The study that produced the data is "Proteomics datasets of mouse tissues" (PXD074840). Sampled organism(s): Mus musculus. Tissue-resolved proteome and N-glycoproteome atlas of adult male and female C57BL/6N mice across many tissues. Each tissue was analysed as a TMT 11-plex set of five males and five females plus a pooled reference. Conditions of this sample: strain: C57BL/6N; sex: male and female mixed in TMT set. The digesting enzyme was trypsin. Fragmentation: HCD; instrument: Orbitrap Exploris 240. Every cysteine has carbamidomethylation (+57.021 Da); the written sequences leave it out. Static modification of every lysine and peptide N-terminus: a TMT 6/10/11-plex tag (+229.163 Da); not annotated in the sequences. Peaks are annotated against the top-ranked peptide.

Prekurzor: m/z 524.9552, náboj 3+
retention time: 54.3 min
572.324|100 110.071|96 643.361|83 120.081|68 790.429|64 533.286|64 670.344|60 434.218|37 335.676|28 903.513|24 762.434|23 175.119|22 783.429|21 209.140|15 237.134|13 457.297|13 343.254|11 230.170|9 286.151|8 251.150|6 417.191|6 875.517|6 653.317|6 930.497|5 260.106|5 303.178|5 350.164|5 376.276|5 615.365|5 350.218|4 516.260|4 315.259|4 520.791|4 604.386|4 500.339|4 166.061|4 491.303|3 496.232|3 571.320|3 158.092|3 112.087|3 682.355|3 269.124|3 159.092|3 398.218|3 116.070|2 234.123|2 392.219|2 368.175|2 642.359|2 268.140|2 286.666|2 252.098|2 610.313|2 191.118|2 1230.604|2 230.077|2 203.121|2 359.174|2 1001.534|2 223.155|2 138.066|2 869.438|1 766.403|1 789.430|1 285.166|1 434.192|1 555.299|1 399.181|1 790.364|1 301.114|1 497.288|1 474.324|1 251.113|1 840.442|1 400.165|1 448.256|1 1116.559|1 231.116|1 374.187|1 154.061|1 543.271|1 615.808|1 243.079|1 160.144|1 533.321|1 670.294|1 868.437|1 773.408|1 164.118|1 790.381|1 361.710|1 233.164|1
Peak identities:
ion	m/z
y1	175.119
y2	303.178
y3	434.218
y4	533.286
y5	670.344
y5++	335.676
y6	783.429
y6++	392.219
y7	930.497
y8	1001.534
y9	1116.559
y10	1230.604
y10++	615.808
b1	343.254
b2	457.297
b3	572.324
b4	643.361
b5	790.429
b6	903.513
b7++	520.791
y1-NH3	158.092
y2-H2O	285.166
y2-NH3	286.151
y3-NH3	417.191
y4-NH3	516.260
y5-NH3	653.317
y6-NH3	766.403
b3-NH3	555.299
b5-NH3	773.408
a1	315.259
a4	615.365
a5	762.434
a6	875.517
int VM-CO	203.121
int HV-CO	209.140
int LH-CO	223.155
int ND	230.077
int VM	231.116
int HV	237.134
int LH	251.150
int MQ	260.106
int NDA	301.114
int LHV	350.218
int VMQ	359.174
int HVM	368.175
int FLH	398.218
int HVMQ	496.232
int FLHV	497.288
imm(H)	110.071
imm(R-NH3)	112.087
imm(F)	120.081
cleaved tag	230.170
Proposed peptide: INDAFLHVMQR
Estimated probability: 0.99
PTMs: only the fixed ones; Molecular formula: C67[13C]4H114N19[15N]O18S; Calculated mass: 1571.8445 Da; Precursor error: -0.5 ppm; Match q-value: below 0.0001; Protein match: Quinone oxidoreductase-like protein 2 (Cryzl2, Q3UNZ8); Protein positions: 329-339; Species: Mus musculus; Precursor neutral mass: 1571.844 Da